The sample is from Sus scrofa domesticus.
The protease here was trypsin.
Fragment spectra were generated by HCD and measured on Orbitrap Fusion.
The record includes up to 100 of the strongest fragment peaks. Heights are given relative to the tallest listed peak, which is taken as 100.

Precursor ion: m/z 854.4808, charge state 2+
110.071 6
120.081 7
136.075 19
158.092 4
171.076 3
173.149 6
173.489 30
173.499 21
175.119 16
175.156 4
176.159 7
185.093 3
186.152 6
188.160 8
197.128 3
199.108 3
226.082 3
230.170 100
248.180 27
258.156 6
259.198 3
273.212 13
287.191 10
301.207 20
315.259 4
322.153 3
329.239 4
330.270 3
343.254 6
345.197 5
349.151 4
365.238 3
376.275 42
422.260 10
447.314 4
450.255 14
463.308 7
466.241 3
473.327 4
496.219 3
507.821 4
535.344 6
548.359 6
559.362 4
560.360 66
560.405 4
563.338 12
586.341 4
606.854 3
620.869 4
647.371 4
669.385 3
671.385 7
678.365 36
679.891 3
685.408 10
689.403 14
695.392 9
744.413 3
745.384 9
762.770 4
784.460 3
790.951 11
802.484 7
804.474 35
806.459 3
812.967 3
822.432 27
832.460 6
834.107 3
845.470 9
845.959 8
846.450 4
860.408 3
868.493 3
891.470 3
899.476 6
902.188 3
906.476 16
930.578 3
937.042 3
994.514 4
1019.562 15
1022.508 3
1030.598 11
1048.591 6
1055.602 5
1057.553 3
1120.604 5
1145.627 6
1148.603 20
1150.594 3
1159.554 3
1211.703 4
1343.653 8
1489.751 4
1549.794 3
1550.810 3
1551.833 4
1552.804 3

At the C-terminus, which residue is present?
Lysine, symbol K.

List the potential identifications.
(+229.16)-GYLDK(+100.02)LEPSK(+229.16) (90%)

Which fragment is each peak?
376.275,y(1)
463.308,y(2)
560.360,y(3)
689.403,y(4)
802.484,y(5)
1030.598,y(6)
1145.627,y(7)
287.191,b(1)
450.255,b(2)
563.338,b(3)
678.365,b(4)
906.476,b(5)
1019.562,b(6)
1148.603,b(7)
671.385,y(4)-H2O
259.198,a(1)
422.260,a(2)
535.344,a(3)
1120.604,a(7)
845.470,prec-H2O 2+
136.075,imm Y
230.170,tag ion